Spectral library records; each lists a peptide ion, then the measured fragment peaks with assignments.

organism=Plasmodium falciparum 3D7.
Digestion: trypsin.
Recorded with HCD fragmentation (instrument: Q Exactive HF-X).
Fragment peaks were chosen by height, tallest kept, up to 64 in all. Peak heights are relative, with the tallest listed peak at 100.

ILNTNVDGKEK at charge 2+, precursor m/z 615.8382
<pre>
m/z: 86.097; h: 27; ion: immonium L/I
m/z: 87.056; h: 1; ion: immonium N
m/z: 110.072; h: 2
m/z: 129.103; h: 9; ion: y(1)-H2O+
m/z: 130.087; h: 3; ion: y(1)-NH3+
m/z: 147.113; h: 7; ion: y(1)+
m/z: 188.104; h: 2; ion: int(NT-CO)
m/z: 199.181; h: 28; ion: a(2)+
m/z: 214.821; h: 6
m/z: 216.099; h: 3; ion: int(NT)
m/z: 227.176; h: 11; ion: b(2)+
m/z: 228.135; h: 3; ion: int(LN)
m/z: 242.151; h: 2
m/z: 339.167; h: 2
m/z: 341.219; h: 2; ion: b(3)+
m/z: 356.194; h: 2
m/z: 357.175; h: 1
m/z: 374.241; h: 3
m/z: 408.672; h: 1
m/z: 429.209; h: 1; ion: int(NTNV)
m/z: 447.236; h: 1
m/z: 461.272; h: 5; ion: y(4)+
m/z: 469.279; h: 2
m/z: 493.749; h: 1; ion: y(9)-H2O++
m/z: 501.187; h: 100
m/z: 576.304; h: 4; ion: y(5)+
m/z: 597.380; h: 5
m/z: 598.368; h: 9
m/z: 599.358; h: 4
m/z: 675.370; h: 3; ion: y(6)+
m/z: 789.409; h: 5; ion: y(7)+
m/z: 890.464; h: 5; ion: y(8)+
m/z: 986.490; h: 2; ion: y(9)-H2O+
m/z: 987.480; h: 5; ion: y(9)-NH3+
m/z: 1004.505; h: 17; ion: y(9)+
m/z: 1029.193; h: 1
m/z: 1085.564; h: 1
m/z: 1117.576; h: 3; ion: y(10)+
m/z: 1128.547; h: 1
</pre>
Confidence: 99%

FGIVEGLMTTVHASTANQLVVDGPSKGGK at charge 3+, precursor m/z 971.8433
<pre>
m/z: 205.098; h: 18; ion: b(2)+
m/z: 221.129; h: 22
m/z: 229.121; h: 18
m/z: 249.124; h: 18
m/z: 270.183; h: 18
m/z: 286.140; h: 20; ion: int(VEG)
m/z: 300.289; h: 13
m/z: 318.183; h: 77; ion: b(3)+
m/z: 319.197; h: 17
m/z: 326.172; h: 13
m/z: 355.201; h: 12
m/z: 389.254; h: 26; ion: y(4)+
m/z: 417.251; h: 11; ion: b(4)+
m/z: 434.231; h: 27
m/z: 447.227; h: 17; ion: int(LMTT)
m/z: 472.206; h: 10
m/z: 504.245; h: 12
m/z: 512.276; h: 19
m/z: 549.250; h: 13
m/z: 573.332; h: 12; ion: y(6)+
m/z: 603.300; h: 13
m/z: 630.358; h: 100; ion: y(7)+
m/z: 676.304; h: 10
m/z: 689.244; h: 11
m/z: 697.813; h: 10
m/z: 712.318; h: 28
m/z: 723.374; h: 23
m/z: 745.382; h: 36; ion: y(8)+
m/z: 779.434; h: 73
m/z: 780.426; h: 27
m/z: 813.360; h: 42
m/z: 844.460; h: 45; ion: y(9)+
m/z: 845.445; h: 20
m/z: 880.468; h: 33
m/z: 895.418; h: 35
m/z: 932.487; h: 69
m/z: 966.469; h: 51
m/z: 999.447; h: 42
m/z: 1000.432; h: 13
m/z: 1034.036; h: 14; ion: y(21)++
m/z: 1034.542; h: 27; ion: y(21)++ isotope
m/z: 1056.595; h: 17; ion: y(11)+
m/z: 1099.558; h: 26; ion: y(22)++
m/z: 1167.577; h: 20
m/z: 1184.629; h: 42; ion: y(24)++
m/z: 1185.548; h: 18
m/z: 1186.533; h: 17
m/z: 1194.613; h: 20
m/z: 1249.133; h: 26; ion: y(25)++
m/z: 1249.655; h: 70
m/z: 1298.682; h: 24; ion: y(13)+
m/z: 1299.167; h: 23
m/z: 1300.531; h: 30
m/z: 1313.588; h: 12
m/z: 1331.670; h: 16
m/z: 1337.588; h: 20
m/z: 1350.636; h: 13
m/z: 1395.668; h: 27
m/z: 1404.801; h: 16
m/z: 1557.817; h: 15; ion: y(16)+
m/z: 1558.808; h: 17; ion: y(16)+ isotope
m/z: 1571.694; h: 16
m/z: 1628.830; h: 19; ion: y(17)+
m/z: 1766.902; h: 11
</pre>
Confidence: 99%

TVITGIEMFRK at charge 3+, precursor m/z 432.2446
<pre>
m/z: 98.985; h: 28
m/z: 120.081; h: 23; ion: immonium F
m/z: 129.102; h: 11; ion: y(1)-H2O+
m/z: 136.076; h: 10
m/z: 143.118; h: 9
m/z: 173.129; h: 100; ion: a(2)+
m/z: 187.144; h: 13; ion: int(IT-CO)
m/z: 201.124; h: 17; ion: b(2)+
m/z: 204.134; h: 13
m/z: 208.953; h: 8
m/z: 210.951; h: 10
m/z: 215.139; h: 21; ion: int(IT)
m/z: 215.179; h: 8
m/z: 319.161; h: 6
m/z: 360.028; h: 4
m/z: 361.027; h: 9
m/z: 362.028; h: 18
m/z: 363.025; h: 4
m/z: 377.197; h: 17
m/z: 476.266; h: 12
m/z: 491.264; h: 11; ion: y(8)++
m/z: 522.302; h: 1
m/z: 547.804; h: 4; ion: y(9)++
m/z: 581.322; h: 8; ion: y(4)+
m/z: 599.375; h: 2
m/z: 600.379; h: 3
m/z: 623.334; h: 16
m/z: 637.333; h: 8
m/z: 638.329; h: 1
m/z: 664.371; h: 2
m/z: 692.353; h: 2; ion: y(5)-H2O+
m/z: 710.242; h: 1
m/z: 710.367; h: 17; ion: y(5)+
m/z: 712.362; h: 2
m/z: 752.373; h: 3
m/z: 823.445; h: 3; ion: y(6)+
m/z: 853.414; h: 2
m/z: 880.472; h: 21; ion: y(7)+
m/z: 981.520; h: 12; ion: y(8)+
m/z: 991.487; h: 1
</pre>
Confidence: 99%